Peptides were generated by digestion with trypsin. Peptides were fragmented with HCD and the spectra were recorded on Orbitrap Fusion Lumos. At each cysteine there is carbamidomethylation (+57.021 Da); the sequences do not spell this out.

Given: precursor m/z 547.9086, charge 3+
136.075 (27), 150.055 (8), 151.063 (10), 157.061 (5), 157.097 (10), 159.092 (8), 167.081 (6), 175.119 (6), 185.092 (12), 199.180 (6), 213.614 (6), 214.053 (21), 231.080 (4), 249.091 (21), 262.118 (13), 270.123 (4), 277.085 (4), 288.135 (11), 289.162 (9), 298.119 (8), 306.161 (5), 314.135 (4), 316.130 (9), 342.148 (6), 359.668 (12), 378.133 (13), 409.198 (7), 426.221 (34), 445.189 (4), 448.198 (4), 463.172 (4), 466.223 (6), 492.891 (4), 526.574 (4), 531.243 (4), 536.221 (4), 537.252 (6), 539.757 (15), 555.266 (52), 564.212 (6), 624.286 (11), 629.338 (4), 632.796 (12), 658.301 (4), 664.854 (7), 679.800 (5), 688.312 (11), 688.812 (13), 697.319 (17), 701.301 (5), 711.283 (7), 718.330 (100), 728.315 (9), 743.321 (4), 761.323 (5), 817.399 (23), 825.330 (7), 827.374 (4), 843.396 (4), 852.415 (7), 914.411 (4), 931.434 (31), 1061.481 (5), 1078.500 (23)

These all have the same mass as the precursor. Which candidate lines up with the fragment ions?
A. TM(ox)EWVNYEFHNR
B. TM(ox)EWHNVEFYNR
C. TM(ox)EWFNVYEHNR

C = TM(ox)EWFNVYEHNR. b and y ion matches: 11 for A, 9 for B and 20 for C.

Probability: 0.99
Peak assignments: imm. Y at 136.08, imm. W at 159.09, y1 at 175.12, b2-CH4SO at 185.09, y3++ at 213.61, b2-H2O at 231.08, b2 at 249.09, int(FN) at 262.12, int(M(ox)E) at 277.09, int(EW-CO) at 288.14, y2 at 289.16, int(EW-H2O) at 298.12, b3-CH4SO at 314.14, int(EW) at 316.13, y5++ at 359.67, b3 at 378.13, y6++ at 409.20, y3 at 426.22, int(WFN) at 448.20, y7++ at 466.22, parent-CH4SO+++ at 526.57, y8-NH3++ at 531.24, a4 at 536.22, y4-H2O at 537.25, y8++ at 539.76, y4 at 555.27, b4 at 564.21, y9-NH3++ at 624.29, y9++ at 632.80, y10-H2O++ at 688.31, y10-NH3++ at 688.81, y10++ at 697.32, y5-NH3 at 701.30, b5 at 711.28, y5 at 718.33, b6-CH4SO at 761.32, y6 at 817.40, b6 at 825.33, y7-NH3 at 914.41, y7 at 931.43, y8-NH3 at 1061.48, y8 at 1078.50